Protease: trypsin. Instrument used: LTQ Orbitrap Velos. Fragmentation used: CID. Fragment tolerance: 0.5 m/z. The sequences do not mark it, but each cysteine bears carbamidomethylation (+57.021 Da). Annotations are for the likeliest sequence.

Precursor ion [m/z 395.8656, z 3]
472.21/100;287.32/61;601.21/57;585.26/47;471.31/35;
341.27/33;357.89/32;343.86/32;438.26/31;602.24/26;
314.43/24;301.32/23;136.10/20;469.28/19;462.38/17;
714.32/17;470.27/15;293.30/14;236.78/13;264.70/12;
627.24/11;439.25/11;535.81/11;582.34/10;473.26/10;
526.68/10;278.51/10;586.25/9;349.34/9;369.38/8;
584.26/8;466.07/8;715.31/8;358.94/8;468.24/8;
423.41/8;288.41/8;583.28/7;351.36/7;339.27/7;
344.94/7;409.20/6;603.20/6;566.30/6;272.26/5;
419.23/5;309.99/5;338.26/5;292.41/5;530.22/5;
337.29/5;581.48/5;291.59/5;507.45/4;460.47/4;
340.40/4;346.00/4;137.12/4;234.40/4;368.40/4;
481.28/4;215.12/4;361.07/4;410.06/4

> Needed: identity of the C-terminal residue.
That is arginine (R).

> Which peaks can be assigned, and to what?
136.10 → immonium Y
236.78 → b4^2 or y3^2
293.30 → y4^2
301.32 → b5^2
357.89 → y5^2 or b6^2
472.21 → y3
473.26 → y3 iso1
585.26 → y4
586.25 → y4 iso1
601.21 → b5
602.24 → b5 iso1
714.32 → y5 or b6

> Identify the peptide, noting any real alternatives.
EEVNELQYR(+6.02), probability 90%

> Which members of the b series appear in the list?
b5.

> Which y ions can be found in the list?
y3 and y4.